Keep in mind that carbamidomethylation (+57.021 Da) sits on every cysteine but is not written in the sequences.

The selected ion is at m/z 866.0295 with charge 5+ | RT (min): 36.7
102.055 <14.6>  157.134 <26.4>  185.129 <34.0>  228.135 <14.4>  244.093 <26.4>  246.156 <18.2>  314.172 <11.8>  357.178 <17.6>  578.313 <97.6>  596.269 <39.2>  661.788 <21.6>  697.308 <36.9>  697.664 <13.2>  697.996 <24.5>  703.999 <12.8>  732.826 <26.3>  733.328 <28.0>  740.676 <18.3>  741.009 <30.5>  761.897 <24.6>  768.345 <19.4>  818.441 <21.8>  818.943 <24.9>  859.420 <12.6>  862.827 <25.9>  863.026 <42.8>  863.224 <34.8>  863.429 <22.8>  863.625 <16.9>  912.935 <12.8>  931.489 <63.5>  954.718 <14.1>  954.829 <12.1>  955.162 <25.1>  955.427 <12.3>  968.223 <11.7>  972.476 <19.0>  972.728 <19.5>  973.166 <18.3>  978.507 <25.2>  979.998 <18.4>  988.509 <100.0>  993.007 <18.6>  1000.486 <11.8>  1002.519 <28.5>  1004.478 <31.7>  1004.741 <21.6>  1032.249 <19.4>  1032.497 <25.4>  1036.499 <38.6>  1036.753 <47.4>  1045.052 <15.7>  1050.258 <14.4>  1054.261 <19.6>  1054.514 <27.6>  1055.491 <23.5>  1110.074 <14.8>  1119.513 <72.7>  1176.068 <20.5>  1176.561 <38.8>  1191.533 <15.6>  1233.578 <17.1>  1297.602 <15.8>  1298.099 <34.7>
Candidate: LAEQAERYDDMAAAMKNVTELNEPLSNEERNLLSVAYK
Certainty: 90%
Other candidates: none in contention
Modifications: none
Calculated monoisotopic mass: 4325.0944 Da
Precursor error: +3.9 ppm
Bonds covered: 14 of 37
Source protein: 14-3-3 protein gamma (YWHAG, P61981)
Location: 13-50
Organism: Homo sapiens
Neutral mass: 4325.111 Da
Residues the ladder does not order: L1-A2, Q4-D10, M15-V18, T19-E20, S26-K38
Interpreted peaks:
- y17^2, 988.509
- y15^3, 578.313
- b20^2, 1119.513
- y16^2, 931.489
- b10^2, 596.269
- b12^2, 697.308
- b23^2 M+1, 1298.099
- b2, 185.129
- b18^2, 1004.478
- b13^2 M+1, 733.328
- a2, 157.134
- int(NE), 244.093
- b13^2, 732.826
- y26^3, 978.507
- y25^3 M+1, 955.162
- y14^2 M+1, 818.943
- y13^2, 761.897
- y14^2, 818.441
- b11^2, 661.788
- b14^2, 768.345
- y17-NH3^2, 979.998
- int(ELN), 357.178
- b23^2, 1297.602
- y18^2, 1045.052
- b10, 1191.533
- Imm-E, 102.055
- int(LN), 228.135
- y25^3, 954.829
- b3, 314.172

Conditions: Taxonomy: Homo sapiens. Conditions of this sample: clinical group: histologically normal; time: fetal; material: ovary; extract: basic reversed-phase peptide fractionation; method: basic reversed-phase fractionation, LTQ Orbitrap Velos; fraction: 22. Peptides were produced with trypsin as the protease. MS2 fragmentation method: HCD.